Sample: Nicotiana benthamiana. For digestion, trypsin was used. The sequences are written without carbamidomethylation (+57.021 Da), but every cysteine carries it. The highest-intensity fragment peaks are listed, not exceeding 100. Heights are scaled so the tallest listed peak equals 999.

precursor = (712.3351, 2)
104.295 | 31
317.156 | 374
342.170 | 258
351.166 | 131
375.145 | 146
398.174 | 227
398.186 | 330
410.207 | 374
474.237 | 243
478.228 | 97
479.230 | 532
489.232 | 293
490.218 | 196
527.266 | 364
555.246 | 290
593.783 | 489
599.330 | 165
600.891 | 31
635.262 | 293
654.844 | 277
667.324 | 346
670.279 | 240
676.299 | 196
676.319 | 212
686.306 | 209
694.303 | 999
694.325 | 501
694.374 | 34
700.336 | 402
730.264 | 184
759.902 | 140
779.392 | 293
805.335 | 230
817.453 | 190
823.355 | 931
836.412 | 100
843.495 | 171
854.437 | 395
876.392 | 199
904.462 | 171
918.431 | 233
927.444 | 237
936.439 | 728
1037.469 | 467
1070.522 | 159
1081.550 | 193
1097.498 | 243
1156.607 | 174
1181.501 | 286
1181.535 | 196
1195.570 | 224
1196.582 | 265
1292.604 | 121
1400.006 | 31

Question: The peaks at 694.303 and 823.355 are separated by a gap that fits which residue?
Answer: gap=129.052; residue=glutamate (E); residue mass=129.043

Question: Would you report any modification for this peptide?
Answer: No, none to report.

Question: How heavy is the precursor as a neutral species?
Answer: With 1.00728 as the proton mass, (m/z − 1.00728) × 2 = 1422.656 Da.

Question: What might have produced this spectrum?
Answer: ELSGTLESEAEMK
How sure: 99%
Runners-up: none

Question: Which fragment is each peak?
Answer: 478.228: y4, 676.299: y6-H2O, 694.303: y6, 805.335: y7-H2O, 823.355: y7, 918.431: y8-H2O, 936.439: y8, 1037.469: y9, 1181.535: y11

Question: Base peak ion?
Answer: Identity of m/z 694.303: y6 - the last 6 residues (SEAEMK), charge 1+.

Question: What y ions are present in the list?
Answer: y4, y6, y7, y8, y9 and y11.

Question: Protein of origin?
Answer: Uncharacterized protein LOC104210539 (LOC104210539, A0A1U7V696, Nicotiana sylvestris), residues 141 to 153; number of other genes with the same peptide: 1.

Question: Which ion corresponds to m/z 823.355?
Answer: m/z 823.355 = y7; the last 7 residues (ESEAEMK), charge 1+.